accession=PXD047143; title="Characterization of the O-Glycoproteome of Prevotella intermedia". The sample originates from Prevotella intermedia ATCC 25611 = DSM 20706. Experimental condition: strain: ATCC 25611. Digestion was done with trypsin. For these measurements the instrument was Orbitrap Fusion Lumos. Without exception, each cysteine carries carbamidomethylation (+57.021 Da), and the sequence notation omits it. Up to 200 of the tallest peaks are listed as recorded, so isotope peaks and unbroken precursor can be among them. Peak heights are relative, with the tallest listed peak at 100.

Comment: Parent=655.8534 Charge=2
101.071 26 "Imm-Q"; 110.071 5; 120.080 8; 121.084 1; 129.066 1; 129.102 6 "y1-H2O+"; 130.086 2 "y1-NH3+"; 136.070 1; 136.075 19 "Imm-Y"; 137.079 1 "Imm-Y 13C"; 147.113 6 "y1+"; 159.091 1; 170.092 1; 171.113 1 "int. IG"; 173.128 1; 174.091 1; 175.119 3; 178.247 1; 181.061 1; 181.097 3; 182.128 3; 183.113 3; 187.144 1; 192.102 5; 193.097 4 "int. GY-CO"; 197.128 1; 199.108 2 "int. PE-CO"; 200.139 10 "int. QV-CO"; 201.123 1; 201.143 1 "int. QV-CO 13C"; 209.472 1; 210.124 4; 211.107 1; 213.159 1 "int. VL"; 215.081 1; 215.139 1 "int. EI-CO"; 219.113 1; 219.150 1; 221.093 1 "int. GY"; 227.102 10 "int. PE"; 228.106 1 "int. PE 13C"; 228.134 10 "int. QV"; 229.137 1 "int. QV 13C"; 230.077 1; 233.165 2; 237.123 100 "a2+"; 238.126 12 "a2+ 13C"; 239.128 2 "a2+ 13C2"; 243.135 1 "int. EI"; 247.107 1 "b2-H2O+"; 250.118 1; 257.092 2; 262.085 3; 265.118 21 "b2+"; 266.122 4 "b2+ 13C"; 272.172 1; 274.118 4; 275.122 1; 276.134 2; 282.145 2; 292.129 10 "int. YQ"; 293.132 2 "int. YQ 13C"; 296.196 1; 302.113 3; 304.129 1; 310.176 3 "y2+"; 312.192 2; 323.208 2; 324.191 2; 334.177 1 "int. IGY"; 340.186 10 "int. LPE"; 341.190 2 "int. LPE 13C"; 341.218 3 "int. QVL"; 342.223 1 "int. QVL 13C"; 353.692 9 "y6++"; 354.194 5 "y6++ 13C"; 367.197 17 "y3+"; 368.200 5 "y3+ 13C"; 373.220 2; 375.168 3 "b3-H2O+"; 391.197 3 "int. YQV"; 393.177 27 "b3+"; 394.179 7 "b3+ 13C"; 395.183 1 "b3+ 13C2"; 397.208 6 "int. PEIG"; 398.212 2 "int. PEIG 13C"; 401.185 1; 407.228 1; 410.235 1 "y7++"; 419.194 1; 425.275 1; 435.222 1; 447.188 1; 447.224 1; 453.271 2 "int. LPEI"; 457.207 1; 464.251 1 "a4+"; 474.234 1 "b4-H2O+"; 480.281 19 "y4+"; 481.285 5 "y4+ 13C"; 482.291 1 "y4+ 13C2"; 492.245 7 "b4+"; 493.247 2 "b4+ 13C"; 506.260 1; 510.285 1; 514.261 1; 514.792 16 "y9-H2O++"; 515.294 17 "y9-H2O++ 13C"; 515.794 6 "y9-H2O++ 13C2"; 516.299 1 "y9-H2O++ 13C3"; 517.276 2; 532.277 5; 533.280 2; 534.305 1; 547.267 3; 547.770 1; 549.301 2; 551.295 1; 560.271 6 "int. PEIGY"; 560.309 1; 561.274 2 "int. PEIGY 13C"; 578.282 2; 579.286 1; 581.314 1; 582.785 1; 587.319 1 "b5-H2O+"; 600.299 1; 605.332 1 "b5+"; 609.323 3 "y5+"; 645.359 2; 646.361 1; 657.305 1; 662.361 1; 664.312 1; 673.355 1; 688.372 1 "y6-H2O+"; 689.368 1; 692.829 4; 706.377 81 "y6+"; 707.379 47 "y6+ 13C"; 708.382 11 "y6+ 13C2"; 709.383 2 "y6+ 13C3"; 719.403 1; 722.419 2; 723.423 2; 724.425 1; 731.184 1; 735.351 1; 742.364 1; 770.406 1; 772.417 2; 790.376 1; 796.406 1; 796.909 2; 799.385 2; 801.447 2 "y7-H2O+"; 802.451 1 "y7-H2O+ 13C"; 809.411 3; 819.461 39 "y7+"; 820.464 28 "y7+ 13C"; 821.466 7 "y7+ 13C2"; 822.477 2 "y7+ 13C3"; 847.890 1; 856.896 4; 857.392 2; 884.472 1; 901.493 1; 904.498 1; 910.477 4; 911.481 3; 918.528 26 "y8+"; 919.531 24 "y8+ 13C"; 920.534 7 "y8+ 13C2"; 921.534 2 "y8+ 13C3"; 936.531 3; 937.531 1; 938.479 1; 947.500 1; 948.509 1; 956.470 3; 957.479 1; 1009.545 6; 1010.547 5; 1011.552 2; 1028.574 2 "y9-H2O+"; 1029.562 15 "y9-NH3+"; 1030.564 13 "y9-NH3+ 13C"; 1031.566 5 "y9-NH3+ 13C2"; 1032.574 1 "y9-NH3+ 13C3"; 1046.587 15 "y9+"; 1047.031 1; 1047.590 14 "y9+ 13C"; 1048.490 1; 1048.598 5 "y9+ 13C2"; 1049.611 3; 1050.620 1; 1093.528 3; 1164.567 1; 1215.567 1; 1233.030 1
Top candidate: TYQVLPEIGYK, firm, 99%
Modified residues: none
Precursor mass error: +0.3 ppm
Cleavages seen: 9 of 10
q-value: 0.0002
Neutral mass: 1309.692 Da
Peptide ends: one end was not made by the enzyme
Order not shown by the fragments: T1-Y2